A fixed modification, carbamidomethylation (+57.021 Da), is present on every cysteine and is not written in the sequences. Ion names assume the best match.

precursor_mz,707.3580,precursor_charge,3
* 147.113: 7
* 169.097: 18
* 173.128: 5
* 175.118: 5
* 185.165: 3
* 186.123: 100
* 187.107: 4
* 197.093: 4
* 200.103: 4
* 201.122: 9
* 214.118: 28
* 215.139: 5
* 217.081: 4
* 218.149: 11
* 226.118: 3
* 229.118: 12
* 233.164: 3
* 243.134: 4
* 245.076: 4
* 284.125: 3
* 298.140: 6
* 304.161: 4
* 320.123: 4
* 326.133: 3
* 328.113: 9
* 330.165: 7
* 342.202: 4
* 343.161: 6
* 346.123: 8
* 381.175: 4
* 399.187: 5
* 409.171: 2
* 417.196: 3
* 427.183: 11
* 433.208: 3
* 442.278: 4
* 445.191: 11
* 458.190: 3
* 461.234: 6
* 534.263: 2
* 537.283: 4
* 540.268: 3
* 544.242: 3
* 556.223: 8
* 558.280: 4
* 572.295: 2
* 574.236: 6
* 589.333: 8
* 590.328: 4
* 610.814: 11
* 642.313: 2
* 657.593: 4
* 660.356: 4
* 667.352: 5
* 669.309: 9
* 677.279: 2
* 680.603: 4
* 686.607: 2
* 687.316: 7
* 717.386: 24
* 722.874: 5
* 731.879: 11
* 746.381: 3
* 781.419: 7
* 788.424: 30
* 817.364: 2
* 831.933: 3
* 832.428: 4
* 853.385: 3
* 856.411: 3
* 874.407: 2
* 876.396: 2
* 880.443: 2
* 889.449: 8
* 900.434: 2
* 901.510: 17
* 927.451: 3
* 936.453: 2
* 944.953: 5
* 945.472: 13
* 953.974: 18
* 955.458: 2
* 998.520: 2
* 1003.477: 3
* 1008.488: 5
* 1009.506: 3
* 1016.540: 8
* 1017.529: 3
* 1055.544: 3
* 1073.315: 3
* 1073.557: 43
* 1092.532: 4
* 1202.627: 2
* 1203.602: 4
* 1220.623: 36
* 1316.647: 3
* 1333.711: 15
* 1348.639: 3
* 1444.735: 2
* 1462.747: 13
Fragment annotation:
mz,ion
186.123,a2
1073.557,y11
1220.623,y12
788.424,y8
214.118,b2
717.386,y7
953.974,y18^2+
901.510,y9
1333.711,y13
945.472,y18-NH3^2+
1462.747,y14
229.118,internal VE
731.879,y14^2+
218.149,y2
610.814,y12^2+
445.191,internal VEDT
201.122,y2-NH3
328.113,internal EDT-H2O
589.333,y5
346.123,internal EDT
889.449,y17^2+
1016.540,y10
330.165,y3-NH3
147.113,y1
781.419,y15^2+
343.161,b3
461.234,y4
667.352,y13^2+
215.139,internal EL-CO
944.953,y18-H2O^2+
722.874,y14-H2O^2+
660.356,y6
320.123,internal FGD
245.076,internal ED
537.283,y11^2+
243.134,internal EL
832.428,y16^2+ isotope
217.081,internal DT
197.093,b2-NH3
200.103,internal AGA
342.202,internal VEL
1203.602,y12-NH3
1055.544,y11-H2O
831.933,y16^2+
433.208,internal LFGD
326.133,b3-NH3
458.190,b4
1444.735,y14-H2O
900.434,b8
998.520,y10-H2O
1202.627,y12-H2O
572.295,y5-NH3
880.443,y17-H2O^2+
Rank 1: NVEDTVELFGDIAGAKNEAK
ID confidence: secure
PTMs: none
Formula: C91H146N24O34
Calculated mass: 2119.0433 Da
Mass error: +4.2 ppm
Explained intensity: 74%
Backbone bonds with an ion: 17 of 19
Protein match: ABC transporter ferrioxamine binding lipoprotein (BATR1942_17840, A0ABM5M2Q3)
Residues: 144-163
Protein's organism: Bacillus atrophaeus
Measured neutral mass: 2119.052 Da
Residues the ladder does not order: N1-V2, N17-E18

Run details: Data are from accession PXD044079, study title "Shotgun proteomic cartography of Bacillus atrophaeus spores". The biological material was derived from Bacillus atrophaeus ATCC 9372. Sample conditions: strain: ATCC 9372; material: spores; extract: SDS-PAGE single band, trypsin digest. Digest: trypsin. Measurements were performed with Q Exactive HF as the instrument.